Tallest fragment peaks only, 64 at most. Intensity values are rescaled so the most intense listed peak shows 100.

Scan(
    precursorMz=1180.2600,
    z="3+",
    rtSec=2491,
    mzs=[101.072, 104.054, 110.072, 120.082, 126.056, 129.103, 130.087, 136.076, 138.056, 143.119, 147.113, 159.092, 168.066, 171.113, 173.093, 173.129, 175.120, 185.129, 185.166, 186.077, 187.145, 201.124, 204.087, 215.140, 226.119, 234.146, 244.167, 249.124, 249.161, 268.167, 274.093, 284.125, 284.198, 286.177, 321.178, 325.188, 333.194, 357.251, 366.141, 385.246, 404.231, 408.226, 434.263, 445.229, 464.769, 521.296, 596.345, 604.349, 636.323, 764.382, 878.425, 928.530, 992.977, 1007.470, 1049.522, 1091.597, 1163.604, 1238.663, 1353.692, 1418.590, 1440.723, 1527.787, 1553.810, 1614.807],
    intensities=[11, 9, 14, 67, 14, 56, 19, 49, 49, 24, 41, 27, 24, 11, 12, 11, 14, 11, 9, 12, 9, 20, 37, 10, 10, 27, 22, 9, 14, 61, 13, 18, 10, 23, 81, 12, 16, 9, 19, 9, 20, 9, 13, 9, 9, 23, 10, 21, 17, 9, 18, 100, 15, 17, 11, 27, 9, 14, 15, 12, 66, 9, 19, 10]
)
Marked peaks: y1 at 147.113, y2 at 333.194, y3 at 404.231, y5 at 604.349, y9 at 928.530, y9++ at 464.769, y10 at 1091.597, y11 at 1238.663, y12 at 1353.692, y13 at 1440.723, y14 at 1553.810, y1-H2O at 129.103, y1-NH3 at 130.087, internal-PGA at 226.119, internal-ATL-H2O at 268.167, internal-ATL at 286.177, internal-PGAV at 325.188, internal-ATLV at 385.246, immonium Q at 101.072, immonium F at 120.082, immonium Y at 136.076, immonium W at 159.092
Rank 1: FPPSSEELQANKATLVC(+57.02)LISDFYPGAVTVAWK
How sure: 90%
Competing matches: none in contention
PTMs: carbamidomethylation on C17 | Chemical formula: C163H248N38O48S | Intensity explained: 50% | Neutral mass: 3537.758 Da | Order taken from the database: F1-L18, P24-V27, T28-V29

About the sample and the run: Sample species: Homo sapiens. The peptide ions were fragmented by HCD.